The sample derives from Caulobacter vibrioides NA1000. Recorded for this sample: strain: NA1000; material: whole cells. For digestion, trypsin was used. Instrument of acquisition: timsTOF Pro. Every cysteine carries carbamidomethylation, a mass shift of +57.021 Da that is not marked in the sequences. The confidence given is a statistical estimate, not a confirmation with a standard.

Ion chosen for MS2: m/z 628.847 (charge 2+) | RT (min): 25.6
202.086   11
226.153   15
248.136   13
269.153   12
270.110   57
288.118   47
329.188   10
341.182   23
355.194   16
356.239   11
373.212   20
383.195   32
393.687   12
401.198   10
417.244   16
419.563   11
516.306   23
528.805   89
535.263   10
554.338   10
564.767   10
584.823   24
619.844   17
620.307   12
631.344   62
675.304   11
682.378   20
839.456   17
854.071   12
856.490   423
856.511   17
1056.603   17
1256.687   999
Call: AESLPKDVIER (confident, 99%)
Molecular formula: C54H93N15O19
Monoisotopic mass: 1255.6772 Da
Matched intensity: 90%
Source protein: Probable transcriptional regulatory protein CCNA_03352 (CCNA_03352, B8H462)
Organism: Caulobacter vibrioides
Precursor neutral mass: 1255.679 Da
Labelled peaks:
202.086   11 = unknown
226.153   15 = unknown
248.136   13 = unknown
269.153   12 = unknown
270.110   57 = b3-H2O
288.118   47 = b3
329.188   10 = unknown
341.182   23 = int. PKD
355.194   16 = unknown
356.239   11 = unknown
373.212   20 = unknown
383.195   32 = b4-H2O
393.687   12 = unknown
401.198   10 = b4
417.244   16 = y3
419.563   11 = unknown
516.306   23 = y4
528.805   89 = y9(2+)
535.263   10 = unknown
554.338   10 = unknown
564.767   10 = unknown
584.823   24 = y10-NH3(2+)
619.844   17 = p-H2O(2+)
620.307   12 = unknown
631.344   62 = y5
675.304   11 = unknown
682.378   20 = int. PKDVIE
839.456   17 = y7-NH3
854.071   12 = unknown
856.490   423 = y7
856.511   17 = unknown
1056.603   17 = y9
1256.687   999 = p